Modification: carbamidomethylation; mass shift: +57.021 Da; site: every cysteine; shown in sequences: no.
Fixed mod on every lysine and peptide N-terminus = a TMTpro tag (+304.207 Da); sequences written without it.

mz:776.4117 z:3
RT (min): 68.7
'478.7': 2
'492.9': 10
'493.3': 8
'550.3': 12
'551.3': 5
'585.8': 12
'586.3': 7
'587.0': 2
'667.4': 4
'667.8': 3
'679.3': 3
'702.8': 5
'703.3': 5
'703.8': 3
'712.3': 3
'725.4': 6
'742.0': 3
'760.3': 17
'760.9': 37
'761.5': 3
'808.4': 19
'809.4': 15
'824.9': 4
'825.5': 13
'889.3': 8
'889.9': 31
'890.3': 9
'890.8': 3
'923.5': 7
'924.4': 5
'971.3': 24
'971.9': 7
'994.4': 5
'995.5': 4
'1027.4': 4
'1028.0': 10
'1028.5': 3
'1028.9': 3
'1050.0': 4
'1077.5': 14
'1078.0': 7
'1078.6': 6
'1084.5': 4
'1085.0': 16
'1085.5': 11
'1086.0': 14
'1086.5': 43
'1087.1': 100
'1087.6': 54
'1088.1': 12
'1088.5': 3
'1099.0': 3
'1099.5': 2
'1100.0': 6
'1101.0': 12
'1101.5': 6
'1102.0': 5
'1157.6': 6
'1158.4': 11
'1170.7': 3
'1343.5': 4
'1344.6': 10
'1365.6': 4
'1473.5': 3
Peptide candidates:
1. ARPIIEGEYADEEYLVR [99%]
Modifications: only the fixed ones | Molecular formula: C98[13C]7H164N24[15N]2O33 | Calculated monoisotopic mass: 2326.2130 Da | Mass error: +0.1 ppm | Matched intensity: 30% | Cleavages seen: 10 of 16 | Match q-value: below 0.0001 | Organism: Streptomyces formicae | Order not fixed by the main ion series: A1-E6, G7-E8
Peak assignments:
| m/z | ion |
|---|---|
| 492.9 | b6 2+ |
| 550.3 | y4 |
| 551.3 | y4 isotope |
| 585.8 | b8 2+ |
| 667.4 | b9 2+ |
| 679.3 | y5 |
| 702.8 | b10 2+ |
| 725.4 | b4-NH3 |
| 760.3 | b11 2+ |
| 808.4 | y6 |
| 824.9 | b12 2+ |
| 889.9 | b13 2+ |
| 923.5 | y7 |
| 924.4 | y7 isotope |
| 971.3 | b14 2+ |
| 994.4 | y8 |
| 995.5 | y8 isotope |
| 1028.0 | b15 2+ |
| 1077.5 | b16 2+ |
| 1157.6 | y9 |
| 1170.7 | b8 |
| 1343.5 | y11 |

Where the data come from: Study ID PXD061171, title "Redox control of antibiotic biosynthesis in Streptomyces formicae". Sample: Streptomyces formicae. Sample details: material: whole-cell biomass; medium: SFM agar; time: 5 days growth. The protease used was trypsin. Instrument: Orbitrap Eclipse; fragmentation: CID. Fragment tolerance: 0.5 m/z.